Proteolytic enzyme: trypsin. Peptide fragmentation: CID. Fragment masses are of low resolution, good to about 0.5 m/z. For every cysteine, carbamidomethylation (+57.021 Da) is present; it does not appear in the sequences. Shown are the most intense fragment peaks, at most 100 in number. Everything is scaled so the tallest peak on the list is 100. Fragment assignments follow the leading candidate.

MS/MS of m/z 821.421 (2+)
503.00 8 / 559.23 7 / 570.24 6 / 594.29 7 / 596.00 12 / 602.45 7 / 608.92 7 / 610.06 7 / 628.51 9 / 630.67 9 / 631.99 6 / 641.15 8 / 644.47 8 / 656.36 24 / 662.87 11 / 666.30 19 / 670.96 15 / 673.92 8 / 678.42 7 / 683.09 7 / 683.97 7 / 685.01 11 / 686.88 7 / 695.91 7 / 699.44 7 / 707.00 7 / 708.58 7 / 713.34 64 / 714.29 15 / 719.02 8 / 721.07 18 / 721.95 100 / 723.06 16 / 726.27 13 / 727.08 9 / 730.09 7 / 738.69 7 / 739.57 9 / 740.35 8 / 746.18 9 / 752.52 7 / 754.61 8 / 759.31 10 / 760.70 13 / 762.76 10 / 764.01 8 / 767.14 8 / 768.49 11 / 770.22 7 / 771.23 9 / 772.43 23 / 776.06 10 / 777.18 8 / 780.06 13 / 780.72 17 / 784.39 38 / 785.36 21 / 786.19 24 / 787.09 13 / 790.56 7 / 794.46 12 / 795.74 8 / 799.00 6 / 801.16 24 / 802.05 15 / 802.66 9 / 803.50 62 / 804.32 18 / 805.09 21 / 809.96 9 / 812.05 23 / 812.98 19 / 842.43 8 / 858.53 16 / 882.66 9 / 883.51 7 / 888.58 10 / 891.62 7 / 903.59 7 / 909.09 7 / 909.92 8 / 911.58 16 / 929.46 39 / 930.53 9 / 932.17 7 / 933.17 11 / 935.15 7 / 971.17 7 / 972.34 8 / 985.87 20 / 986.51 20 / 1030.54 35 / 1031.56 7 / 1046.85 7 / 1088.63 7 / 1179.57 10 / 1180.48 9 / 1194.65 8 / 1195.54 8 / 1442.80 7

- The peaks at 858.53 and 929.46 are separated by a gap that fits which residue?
  The spacing of 70.93 matches alanine (A), whose residue mass is 71.04.

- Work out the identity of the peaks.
  559.23 y4 | 594.29 b6-H2O | 608.92 y11++ | 656.36 y5 | 713.34 y6 | 714.29 y6 iso1 | 721.95 y13++ | 759.31 b7 | 784.39 y7 | 785.36 y7 iso1 | 858.53 b8 | 929.46 b9 | 930.53 b9 iso1 | 986.51 b10 | 1030.54 y9 | 1031.56 y9 iso1 | 1194.65 b12-NH3 | 1442.80 y13

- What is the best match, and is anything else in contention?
  AQPESVFVAGPQQQR (99%)

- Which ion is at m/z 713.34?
  m/z 713.34 represents y6, namely the last 6 residues (GPQQQR), charge 1+.

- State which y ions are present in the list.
  y4, y5, y6, y7, y9, y11 and y13.

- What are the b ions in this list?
  b7, b8, b9 and b10.